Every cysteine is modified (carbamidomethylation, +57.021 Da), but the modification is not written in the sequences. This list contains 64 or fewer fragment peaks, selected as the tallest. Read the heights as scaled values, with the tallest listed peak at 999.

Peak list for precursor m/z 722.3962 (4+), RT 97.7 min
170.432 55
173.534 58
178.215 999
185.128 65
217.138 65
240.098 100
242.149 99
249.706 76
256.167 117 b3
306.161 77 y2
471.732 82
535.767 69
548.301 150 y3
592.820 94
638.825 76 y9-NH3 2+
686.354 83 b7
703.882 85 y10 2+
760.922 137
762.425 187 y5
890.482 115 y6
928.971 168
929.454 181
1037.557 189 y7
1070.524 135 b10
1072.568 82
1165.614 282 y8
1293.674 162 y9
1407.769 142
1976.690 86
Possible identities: {"AALSSQQQQQLALLLQQFQTLK[GG]MR": "90%"}
Modified residues: a diglycine remnant of ubiquitin on K22
Elemental formula: C125H212N38O38S
Theoretical neutral mass: 2885.5545 Da
Mass error: +0.4 ppm
Matched intensity: 39%
Protein match: GRB10-interacting GYF protein 2 (GIGYF2, Q6Y7W6)
Organism: Homo sapiens

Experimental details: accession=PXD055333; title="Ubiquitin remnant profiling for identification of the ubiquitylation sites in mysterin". The sample originates from Homo sapiens. Conditions of this sample: strain: HEK293T; material: cells; genotype: mysterin RING finger mutant (H4014N) overexpression; extract: K-ε-GG ubiquitin remnant peptide enrichment. The sample was digested using trypsin. Tandem mass spectra were obtained on Orbitrap Fusion Lumos by means of HCD fragmentation.